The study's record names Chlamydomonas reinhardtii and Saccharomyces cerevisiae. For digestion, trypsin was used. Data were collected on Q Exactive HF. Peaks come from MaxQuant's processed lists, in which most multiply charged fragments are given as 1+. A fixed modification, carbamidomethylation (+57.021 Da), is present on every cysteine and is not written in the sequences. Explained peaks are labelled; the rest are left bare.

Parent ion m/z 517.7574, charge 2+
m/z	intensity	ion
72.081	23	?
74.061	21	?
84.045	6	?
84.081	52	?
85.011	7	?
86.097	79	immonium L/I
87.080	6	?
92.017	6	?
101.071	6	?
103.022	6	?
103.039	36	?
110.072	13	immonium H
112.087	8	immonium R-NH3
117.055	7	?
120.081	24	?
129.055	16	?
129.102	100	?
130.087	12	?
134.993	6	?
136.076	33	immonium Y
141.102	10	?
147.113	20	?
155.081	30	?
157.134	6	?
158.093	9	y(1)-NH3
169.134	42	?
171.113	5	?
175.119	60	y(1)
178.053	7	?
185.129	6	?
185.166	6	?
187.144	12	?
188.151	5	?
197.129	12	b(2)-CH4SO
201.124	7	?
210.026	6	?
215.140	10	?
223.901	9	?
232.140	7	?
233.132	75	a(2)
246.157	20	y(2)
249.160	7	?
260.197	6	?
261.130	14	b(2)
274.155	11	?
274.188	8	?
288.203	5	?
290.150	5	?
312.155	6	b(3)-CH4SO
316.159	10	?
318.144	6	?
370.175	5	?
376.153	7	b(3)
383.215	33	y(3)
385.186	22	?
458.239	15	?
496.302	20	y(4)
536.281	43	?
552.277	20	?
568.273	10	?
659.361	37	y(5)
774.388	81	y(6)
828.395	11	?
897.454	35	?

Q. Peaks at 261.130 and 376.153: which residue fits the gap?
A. Taking the difference yields 115.023, in agreement with aspartate (D), residue mass 115.027.

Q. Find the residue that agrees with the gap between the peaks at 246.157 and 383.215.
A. A gap of 137.058 fits histidine (H), residue mass 137.059.

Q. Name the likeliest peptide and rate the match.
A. M(ox)IDYLHAR (prob. 99%)